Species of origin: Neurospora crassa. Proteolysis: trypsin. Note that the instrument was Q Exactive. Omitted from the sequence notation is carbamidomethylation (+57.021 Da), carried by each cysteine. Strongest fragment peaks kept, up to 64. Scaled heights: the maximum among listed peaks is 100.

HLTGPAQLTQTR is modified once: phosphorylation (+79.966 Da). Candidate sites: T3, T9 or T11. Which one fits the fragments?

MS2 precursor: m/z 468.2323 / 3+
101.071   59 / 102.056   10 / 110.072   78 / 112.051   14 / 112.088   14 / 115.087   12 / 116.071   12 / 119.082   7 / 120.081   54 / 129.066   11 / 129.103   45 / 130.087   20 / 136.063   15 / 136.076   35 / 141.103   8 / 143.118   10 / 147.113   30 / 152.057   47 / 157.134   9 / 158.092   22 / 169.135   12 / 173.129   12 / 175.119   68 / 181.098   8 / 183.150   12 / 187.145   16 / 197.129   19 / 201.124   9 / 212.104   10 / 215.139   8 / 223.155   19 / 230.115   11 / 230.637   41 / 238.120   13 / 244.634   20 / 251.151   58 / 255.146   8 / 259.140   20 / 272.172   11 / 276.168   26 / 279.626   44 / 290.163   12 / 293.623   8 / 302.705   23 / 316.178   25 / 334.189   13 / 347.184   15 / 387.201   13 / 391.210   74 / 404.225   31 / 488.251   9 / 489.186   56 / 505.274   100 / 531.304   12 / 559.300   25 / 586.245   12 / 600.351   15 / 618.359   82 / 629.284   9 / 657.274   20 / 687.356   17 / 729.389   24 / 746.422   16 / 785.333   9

HLT(+79.97)GPAQLTQTR, with T3 as the site. The observation of b4 at 489.186, y4 at 505.274 and y5 at 618.359 is consistent with T3 and inconsistent with T9. A modification at T3 accounts for b4 at 489.186, y4 at 505.274 and y5 at 618.359, whereas one at T11 does not.

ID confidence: secure, 99%
Peak labels: imm Q (101.07), imm H (110.07), imm R-NH3 (112.09), y1-NH3 (158.09), y1 (175.12), int LT-CO (187.15), int LT-H2O (197.13), int TQ-H2O (212.10), int LT (215.14), a2 (223.16), int TQ (230.12), b5-H3PO4^2 (244.63), b2 (251.15), y2-NH3 (259.14), y2 (276.17), b5^2 (293.62), b3-H3PO4 (334.19), y3-NH3 (387.20), b4-H3PO4 (391.21), y3 (404.23), y4-NH3 (488.25), b4 (489.19), y4 (505.27), b6-H3PO4 (559.30), b5 (586.25), y5-H2O (600.35), y5 (618.36), a6 (629.28), b6 (657.27), b7-H3PO4 (687.36), y6-NH3 (729.39), y6 (746.42), b7 (785.33)